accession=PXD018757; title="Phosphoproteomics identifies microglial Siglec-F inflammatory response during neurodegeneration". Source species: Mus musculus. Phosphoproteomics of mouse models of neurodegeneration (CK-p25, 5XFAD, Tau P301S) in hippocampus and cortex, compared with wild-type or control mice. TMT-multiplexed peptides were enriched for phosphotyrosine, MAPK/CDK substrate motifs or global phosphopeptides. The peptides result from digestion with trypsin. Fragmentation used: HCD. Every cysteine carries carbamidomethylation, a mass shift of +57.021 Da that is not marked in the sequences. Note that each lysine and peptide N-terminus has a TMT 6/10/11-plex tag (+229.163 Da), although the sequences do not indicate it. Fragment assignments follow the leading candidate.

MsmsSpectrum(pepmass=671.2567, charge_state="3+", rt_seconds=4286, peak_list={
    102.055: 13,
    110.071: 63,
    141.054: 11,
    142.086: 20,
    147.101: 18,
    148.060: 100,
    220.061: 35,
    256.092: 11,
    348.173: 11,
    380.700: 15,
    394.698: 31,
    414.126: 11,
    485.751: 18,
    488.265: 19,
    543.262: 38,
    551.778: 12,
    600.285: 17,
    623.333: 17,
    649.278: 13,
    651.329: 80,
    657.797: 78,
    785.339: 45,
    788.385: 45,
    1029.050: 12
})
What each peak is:
  148.060 y1
  488.265 b3
  651.329 b4
  788.385 b5
  394.698 b5(2+)
  649.278 b9(2+)
  485.751 b7-H3PO4(2+)
  543.262 b8-H3PO4(2+)
  600.285 b9-H3PO4(2+)
  657.797 b10-H3PO4(2+)
  623.333 a4
  102.055 Imm-E
  110.071 Imm-H
Sequences that fit:
1) GSNYHLS[+79.9663]DNDAS[+79.9663]DVE - 99%
Molecular formula: C73[13C]4H117N20[15N]O38P2 | Theoretical neutral mass: 2010.7448 Da | Error: +1.7 ppm | Share of listed intensity explained: 72% | Cleavages seen: 5 of 14 | Protein match: Proton myo-inositol cotransporter (Slc2a13, Q3UHK1)